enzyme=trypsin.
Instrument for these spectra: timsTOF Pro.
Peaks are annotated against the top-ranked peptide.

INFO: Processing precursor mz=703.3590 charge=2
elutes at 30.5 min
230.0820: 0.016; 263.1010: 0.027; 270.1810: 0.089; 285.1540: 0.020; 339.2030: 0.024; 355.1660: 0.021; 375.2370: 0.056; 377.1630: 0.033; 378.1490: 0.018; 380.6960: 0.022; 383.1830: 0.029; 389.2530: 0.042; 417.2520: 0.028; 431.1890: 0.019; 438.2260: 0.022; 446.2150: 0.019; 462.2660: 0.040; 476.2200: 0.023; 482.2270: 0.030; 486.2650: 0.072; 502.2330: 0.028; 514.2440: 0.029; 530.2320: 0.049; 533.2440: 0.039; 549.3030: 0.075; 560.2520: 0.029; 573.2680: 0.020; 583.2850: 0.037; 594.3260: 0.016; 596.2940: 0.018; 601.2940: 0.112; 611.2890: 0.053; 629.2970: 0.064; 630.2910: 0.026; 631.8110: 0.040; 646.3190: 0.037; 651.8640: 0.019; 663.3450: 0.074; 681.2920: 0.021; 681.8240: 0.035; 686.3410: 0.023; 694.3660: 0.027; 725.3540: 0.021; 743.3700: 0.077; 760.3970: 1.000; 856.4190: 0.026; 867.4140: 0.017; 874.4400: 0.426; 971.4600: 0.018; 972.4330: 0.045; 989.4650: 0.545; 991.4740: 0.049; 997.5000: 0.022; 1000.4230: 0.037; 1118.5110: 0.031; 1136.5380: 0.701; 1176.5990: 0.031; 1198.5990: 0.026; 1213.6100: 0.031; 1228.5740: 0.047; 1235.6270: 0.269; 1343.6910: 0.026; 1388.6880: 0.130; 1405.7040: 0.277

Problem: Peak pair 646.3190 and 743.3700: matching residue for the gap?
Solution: The gap amounts to 97.0510; the matching residue is proline (P) at residue mass 97.0528.

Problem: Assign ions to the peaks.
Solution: y7 at 760.40 | y10 at 1136.54 | y9 at 989.47 | y8 at 874.44 | precursor at 1405.70 | b3 at 270.18 | b7 at 743.37 | y5 at 549.30 | y6 at 663.35 | b6-NH3 at 629.30 | y3 at 375.24 | y9-NH3 at 972.43 | a4 at 389.25 | y4 at 462.27 | b6 at 646.32 | y10-H2O at 1118.51 | y10-NH3++ at 560.25 | b4 at 417.25 | int. FD at 263.10 | y8-H2O at 856.42 | y7++ at 380.70 | b7-H2O at 725.35 | y9-H2O at 971.46

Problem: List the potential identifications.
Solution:
* GLVFDNPNSSTVR, probability 99%

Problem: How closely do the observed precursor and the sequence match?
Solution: From the calculated m/z, 703.3571, an error of +2.6 ppm follows.